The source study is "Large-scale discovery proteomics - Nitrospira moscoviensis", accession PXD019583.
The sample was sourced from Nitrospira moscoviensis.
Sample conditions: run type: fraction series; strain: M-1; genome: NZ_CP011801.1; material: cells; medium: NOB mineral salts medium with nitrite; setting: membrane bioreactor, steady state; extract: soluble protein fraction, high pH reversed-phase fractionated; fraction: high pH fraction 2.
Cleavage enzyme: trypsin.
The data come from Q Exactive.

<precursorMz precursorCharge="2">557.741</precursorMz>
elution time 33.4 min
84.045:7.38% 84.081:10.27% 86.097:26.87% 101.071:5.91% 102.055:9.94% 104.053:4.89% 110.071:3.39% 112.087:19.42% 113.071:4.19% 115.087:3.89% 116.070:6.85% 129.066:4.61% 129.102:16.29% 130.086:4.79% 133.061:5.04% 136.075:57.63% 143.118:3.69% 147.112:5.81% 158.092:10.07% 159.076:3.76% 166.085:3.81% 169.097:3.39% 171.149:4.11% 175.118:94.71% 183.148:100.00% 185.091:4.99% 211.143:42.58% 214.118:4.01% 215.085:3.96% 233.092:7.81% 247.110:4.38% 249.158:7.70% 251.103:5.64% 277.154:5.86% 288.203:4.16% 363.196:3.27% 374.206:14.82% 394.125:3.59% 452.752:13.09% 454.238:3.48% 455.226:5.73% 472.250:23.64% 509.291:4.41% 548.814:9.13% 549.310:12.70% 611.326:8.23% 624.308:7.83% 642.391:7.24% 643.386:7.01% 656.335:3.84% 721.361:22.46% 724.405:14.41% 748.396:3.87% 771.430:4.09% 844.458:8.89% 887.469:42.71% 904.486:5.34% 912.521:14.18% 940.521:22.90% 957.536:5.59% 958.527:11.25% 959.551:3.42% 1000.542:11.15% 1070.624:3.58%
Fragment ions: y1 +R at 175.12, y3 +ST at 363.20, y5 +NF at 624.31, y6 +P at 721.36, b3 +YDD at 394.13, y1-NH3 at 158.09, a2 at 251.10, immonium R-NH3 at 112.09, immonium Y at 136.08
Leading candidate: YDDPNFSTR (0.95)
Share of listed intensity explained: 28%
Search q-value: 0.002
Protein: 3-hydroxyacid dehydrogenase (NITMOv2_4821, A0A0K2GK06)
Location: 225-233
Neutral mass: 1113.467 Da